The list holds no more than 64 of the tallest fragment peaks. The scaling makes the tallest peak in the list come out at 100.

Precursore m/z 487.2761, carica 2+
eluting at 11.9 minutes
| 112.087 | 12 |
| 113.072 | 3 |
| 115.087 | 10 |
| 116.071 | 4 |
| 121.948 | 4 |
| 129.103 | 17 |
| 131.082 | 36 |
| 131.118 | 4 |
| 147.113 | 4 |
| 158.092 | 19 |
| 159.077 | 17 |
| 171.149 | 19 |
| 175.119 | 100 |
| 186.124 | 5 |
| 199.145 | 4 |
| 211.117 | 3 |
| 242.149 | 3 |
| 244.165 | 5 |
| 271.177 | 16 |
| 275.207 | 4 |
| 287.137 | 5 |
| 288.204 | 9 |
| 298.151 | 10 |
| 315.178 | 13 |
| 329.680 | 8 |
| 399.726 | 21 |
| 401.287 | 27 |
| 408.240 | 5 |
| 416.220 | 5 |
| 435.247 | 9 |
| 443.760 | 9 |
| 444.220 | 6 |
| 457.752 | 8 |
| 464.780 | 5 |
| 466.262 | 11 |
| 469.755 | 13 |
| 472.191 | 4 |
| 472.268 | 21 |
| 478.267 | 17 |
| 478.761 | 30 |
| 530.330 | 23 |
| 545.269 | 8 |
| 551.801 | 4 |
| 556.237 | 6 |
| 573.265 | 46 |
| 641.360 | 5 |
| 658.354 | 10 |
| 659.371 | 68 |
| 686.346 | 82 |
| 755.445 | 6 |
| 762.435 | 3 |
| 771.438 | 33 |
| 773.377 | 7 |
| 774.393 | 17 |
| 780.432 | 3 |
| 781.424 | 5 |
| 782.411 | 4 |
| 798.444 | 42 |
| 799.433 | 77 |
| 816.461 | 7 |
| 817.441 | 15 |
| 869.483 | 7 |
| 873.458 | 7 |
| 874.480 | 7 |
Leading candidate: SAREELLR [99%]
PTMs: none
Chemical formula: C40H72N14O14
Precursor error: +2.5 ppm
Explained intensity: 76%
Bond coverage: 7 of 7
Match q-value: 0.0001
Residues the ladder does not order: none
Peak labels:
mz,ion
175.12,y1
686.35,b6
799.43,b7
659.37,y5
573.27,b5
798.44,y6-NH3
131.08,a2
771.44,a7
478.76,parent-NH3²⁺
401.29,y3
530.33,y4
399.73,y6-NH3²⁺
158.09,y1-NH3
478.27,parent-H2O²⁺
159.08,b2
271.18,y2-NH3
315.18,b3
112.09,Imm-R-NH3
298.15,b3-NH3
658.35,a6
288.20,y2
443.76,y7²⁺
435.25,y7-NH3²⁺
545.27,a5
869.48,y7-NH3
556.24,b5-NH3
444.22,b4
641.36,y5-H2O
781.42,b7-H2O
408.24,y6²⁺
287.14,b5²⁺
782.41,b7-NH3

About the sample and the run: Sample organism: Akkermansia muciniphila ATCC BAA-835. Sample details: strain: MucT (ATCC BAA-835); material: cells; medium: basal medium; treatment: vehicle control; time: 12 h. Digestion enzyme: trypsin. Peptides were fragmented with HCD and the spectra were recorded on Orbitrap Exploris 480.